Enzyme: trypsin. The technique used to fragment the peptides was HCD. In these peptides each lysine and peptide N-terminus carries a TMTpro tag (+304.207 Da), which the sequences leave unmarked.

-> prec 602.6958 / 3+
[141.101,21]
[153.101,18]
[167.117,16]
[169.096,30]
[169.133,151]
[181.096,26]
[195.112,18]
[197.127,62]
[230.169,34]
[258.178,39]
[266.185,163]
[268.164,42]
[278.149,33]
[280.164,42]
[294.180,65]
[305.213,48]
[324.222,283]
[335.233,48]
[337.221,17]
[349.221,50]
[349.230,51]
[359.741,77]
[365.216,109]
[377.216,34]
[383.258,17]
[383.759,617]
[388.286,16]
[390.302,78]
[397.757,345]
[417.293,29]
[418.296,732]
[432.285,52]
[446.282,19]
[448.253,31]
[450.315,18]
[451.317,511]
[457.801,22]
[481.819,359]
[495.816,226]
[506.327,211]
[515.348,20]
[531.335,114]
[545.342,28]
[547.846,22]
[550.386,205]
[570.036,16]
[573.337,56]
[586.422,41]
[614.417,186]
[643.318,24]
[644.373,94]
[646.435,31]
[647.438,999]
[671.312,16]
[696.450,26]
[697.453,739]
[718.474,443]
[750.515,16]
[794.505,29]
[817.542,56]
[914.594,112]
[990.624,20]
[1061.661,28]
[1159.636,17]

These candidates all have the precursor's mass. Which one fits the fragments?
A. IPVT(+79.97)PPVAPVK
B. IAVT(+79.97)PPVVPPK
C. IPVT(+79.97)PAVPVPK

A.

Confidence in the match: confident, 99%
Ion assignments:
  451.317 y_1
  550.386 y_2
  647.438 y_3
  324.222 y_3^2
  718.474 y_4
  359.741 y_4^2
  817.542 y_5
  914.594 y_6
  457.801 y_6^2
  506.327 y_7^2
  418.296 b_1
  515.348 b_2
  614.417 b_3
  1159.636 b_8
  547.846 y_8-H3PO4^2
  697.453 b_4-H3PO4
  794.505 b_5-H3PO4
  990.624 b_7-H3PO4
  1061.661 b_8-H3PO4
  390.302 a_1
  586.422 a_3
  570.036 precursor-H3PO4^3
  141.101 internal AP-CO
  167.117 internal PP-CO
  169.096 internal AP
  169.133 internal PV-CO
  195.112 internal PP
  197.127 internal PV
  268.164 internal PVA
  294.180 internal PPV
  365.216 internal PPVA
  671.312 internal PVT(+79.97)PPV
  305.213 cleaved tag